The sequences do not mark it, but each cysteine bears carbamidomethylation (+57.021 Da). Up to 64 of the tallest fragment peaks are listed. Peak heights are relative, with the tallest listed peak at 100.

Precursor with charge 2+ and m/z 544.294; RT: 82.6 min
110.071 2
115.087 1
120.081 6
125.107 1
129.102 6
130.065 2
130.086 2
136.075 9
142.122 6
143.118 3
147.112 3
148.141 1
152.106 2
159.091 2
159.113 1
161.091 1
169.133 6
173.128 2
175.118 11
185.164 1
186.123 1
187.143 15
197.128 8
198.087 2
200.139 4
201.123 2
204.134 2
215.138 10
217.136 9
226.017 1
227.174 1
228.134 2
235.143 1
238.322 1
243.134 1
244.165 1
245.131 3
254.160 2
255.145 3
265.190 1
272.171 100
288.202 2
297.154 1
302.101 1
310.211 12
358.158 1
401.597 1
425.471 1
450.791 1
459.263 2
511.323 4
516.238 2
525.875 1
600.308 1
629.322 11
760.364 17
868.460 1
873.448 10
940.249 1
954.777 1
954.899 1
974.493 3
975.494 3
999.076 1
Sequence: LTIMIEDPR - confident, 99%
Mods: none
Calculated monoisotopic mass: 1086.5743 Da
Bond coverage: 7 of 8
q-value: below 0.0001
Order not fixed by the main ion series: E6-D7
Fragment assignments: 175.118 [y1 +R]; 272.171 [y2 +P]; 516.238 [y4 +ED]; 629.322 [y5 +I]; 760.364 [y6 +M]; 873.448 [y7 +I]; 974.493 [y8 +T]; 215.138 [b2 +LT]; 459.263 [b4 +IM]; 254.160 [y2-H2O]; 255.145 [y2-NH3]; 197.128 [b2-H2O]; 310.211 [b3-H2O]; 187.143 [a2]; 217.136 [int. IM-CO]; 243.134 [int. IE]; 245.131 [int. IM]; 358.158 [int. IED]; 975.494 [y8 iso1]

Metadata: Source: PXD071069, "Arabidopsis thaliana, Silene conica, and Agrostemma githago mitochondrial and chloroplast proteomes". Conditions of this sample: organism: Arabidopsis thaliana; strain: Col-0; material: purified chloroplasts from rosette leaves; time: about 9 weeks after sowing; medium: potting mix, short day (10 h light); extract: PreOmics iST lysis, S-trap tryptic digest. The protease used was trypsin. The measurements used Q Exactive HF as the mass spectrometer and HCD for fragmentation.